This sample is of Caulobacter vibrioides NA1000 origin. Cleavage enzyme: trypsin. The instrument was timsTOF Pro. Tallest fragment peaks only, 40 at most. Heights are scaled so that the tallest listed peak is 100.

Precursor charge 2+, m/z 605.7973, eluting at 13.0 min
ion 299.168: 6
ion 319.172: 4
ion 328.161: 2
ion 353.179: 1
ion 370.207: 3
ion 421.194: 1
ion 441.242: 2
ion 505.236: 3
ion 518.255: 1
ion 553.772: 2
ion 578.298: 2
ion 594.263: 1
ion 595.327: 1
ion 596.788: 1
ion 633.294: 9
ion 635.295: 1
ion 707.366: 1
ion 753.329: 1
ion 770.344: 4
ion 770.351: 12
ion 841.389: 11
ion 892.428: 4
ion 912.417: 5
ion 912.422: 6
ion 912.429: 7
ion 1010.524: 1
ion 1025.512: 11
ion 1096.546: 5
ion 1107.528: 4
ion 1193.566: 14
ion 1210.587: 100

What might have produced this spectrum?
{"NALAAHQADSGR": 0.99}

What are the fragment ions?
b3 299.168
y3 319.172
b4-NH3 353.179
b4 370.207
y8++ 421.194
b5 441.242
y5 505.236
b6 578.298
p-H2O++ 596.788
y6 633.294
y7-NH3 753.329
y7 770.351
y8 841.389
b9 892.428
y9 912.429
y10 1025.512
y11 1096.546
p 1210.587

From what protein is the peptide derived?
Intermediate filament-like cell shape determinant creS (creS, A0A0H3CD98), residues 253 to 264.

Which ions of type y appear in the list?
y3, y5, y6, y7, y8, y9, y10 and y11.

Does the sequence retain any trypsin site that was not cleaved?
There are none.

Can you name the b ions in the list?
b3, b4, b5, b6 and b9.